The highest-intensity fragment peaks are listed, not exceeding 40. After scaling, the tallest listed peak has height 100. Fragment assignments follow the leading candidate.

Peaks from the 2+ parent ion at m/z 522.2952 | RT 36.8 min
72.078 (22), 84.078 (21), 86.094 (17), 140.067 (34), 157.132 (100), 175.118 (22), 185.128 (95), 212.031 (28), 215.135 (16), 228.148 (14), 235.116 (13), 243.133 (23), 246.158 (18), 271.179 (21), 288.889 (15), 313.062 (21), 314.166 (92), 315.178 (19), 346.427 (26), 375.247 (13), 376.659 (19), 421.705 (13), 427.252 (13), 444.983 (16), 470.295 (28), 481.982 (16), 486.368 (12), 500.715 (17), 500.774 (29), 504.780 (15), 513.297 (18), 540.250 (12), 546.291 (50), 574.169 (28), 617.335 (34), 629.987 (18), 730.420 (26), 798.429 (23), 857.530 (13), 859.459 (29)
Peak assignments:
- y1+, 175.118
- y2+, 246.158
- y4+, 546.291
- y5+, 617.335
- y6+, 730.420
- y7+, 859.459
- b2+, 185.128
- b3+, 314.166
- b4+, 427.252
- b7+, 798.429
- a2+, 157.132
- prec-H2O++, 513.297
- int(LE), 243.133
- imm(L/I), 86.094
Suggested sequence: ALEIAEK[Carbamyl]AR
How sure: very likely
PTMs: carbamylation on K7
Elemental formula: C44H78N14O15
Monoisotopic mass: 1042.5771 Da
Precursor mass error: -1.2 ppm
Matched intensity: 53%
Bond coverage: 6 of 8
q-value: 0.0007
Protein match: 2,3-bisphosphoglycerate-independent phosphoglycerate mutase (L484_022764, W9SCE4)
Location: 403-411
Observed mass: 1042.576 Da
Order not shown by the fragments: A1-L2, E6-K7

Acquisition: Source species: Morus alba. The sample: material: suspension culture cells; extract: total protein, phenol extraction, tryptic digest. Digestion of the proteins employed trypsin. Setup: 6550 iFunnel Q-TOF LC/MS, CID.